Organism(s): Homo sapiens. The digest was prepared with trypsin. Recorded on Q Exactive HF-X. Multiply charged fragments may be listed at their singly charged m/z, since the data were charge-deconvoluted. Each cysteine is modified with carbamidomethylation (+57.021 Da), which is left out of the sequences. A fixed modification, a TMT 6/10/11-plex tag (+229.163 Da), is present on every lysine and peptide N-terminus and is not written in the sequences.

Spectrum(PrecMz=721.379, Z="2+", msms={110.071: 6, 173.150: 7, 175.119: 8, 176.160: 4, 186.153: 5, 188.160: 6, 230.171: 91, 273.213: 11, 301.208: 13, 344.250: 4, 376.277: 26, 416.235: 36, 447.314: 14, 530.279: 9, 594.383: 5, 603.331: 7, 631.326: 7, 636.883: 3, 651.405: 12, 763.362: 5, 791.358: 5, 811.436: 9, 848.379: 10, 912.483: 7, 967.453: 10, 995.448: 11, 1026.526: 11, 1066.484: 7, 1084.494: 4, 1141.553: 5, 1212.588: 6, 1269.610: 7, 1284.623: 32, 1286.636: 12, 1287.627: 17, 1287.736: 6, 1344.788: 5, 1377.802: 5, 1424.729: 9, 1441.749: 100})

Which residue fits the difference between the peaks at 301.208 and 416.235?
The step is 115.027; aspartate (D) has residue mass 115.027 and matches it.

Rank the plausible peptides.
ADNTCGFAK, very high

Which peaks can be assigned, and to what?
ion	m/z
whole tag	230.171
a1	273.213
b1	301.208
y1	376.277
b2	416.235
y2	447.314
b3	530.279
y3	594.383
a4	603.331
b4	631.326
y4	651.405
a5	763.362
b5	791.358
y5	811.436
b6	848.379
y6	912.483
a7	967.453
b7	995.448
y7	1026.526
b8	1066.484
y8	1141.553
p	1441.749

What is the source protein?
DNA-binding protein SMUBP-2 (IGHMBP2, P38935), residues 893 to 901.

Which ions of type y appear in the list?
y1, y2, y3, y4, y5, y6, y7 and y8.

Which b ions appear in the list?
b1, b2, b3, b4, b5, b6, b7 and b8.

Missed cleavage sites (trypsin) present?
No missed sites.